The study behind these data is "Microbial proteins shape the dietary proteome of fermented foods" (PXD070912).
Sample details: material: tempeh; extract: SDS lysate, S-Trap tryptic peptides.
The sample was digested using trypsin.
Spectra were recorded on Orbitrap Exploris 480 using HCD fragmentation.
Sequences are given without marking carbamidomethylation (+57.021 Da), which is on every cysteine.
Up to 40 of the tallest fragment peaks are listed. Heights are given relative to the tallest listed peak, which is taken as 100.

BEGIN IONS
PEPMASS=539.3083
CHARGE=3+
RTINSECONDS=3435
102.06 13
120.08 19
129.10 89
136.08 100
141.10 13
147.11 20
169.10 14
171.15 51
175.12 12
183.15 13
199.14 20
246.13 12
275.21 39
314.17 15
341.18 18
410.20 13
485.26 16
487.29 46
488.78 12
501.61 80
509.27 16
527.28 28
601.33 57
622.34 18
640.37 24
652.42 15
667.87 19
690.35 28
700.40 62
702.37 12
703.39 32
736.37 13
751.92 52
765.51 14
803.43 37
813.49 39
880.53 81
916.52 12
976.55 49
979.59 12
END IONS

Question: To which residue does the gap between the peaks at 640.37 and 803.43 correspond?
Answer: The spacing comes out at 163.06. That corresponds to tyrosine (Y), residue mass 163.06.

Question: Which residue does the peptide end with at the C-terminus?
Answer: K, that is, lysine.

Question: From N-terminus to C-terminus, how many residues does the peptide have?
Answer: Number of residues: 15.

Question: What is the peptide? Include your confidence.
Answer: IPAGTTVYLVNPDKK
Match confidence: confident

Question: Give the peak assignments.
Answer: 129.10 -> y1-H2O; 136.08 -> imm. Y; 141.10 -> internal PA-CO; 147.11 -> y1; 169.10 -> internal PA; 183.15 -> a2; 275.21 -> y2; 341.18 -> internal PDK; 487.29 -> y4; 488.78 -> y8^2; 501.61 -> y14^3; 527.28 -> internal PAGTTV; 601.33 -> y5; 640.37 -> b7; 667.87 -> y12^2; 700.40 -> y6; 703.39 -> y13^2; 751.92 -> y14^2; 803.43 -> b8; 813.49 -> y7; 916.52 -> b9; 976.55 -> y8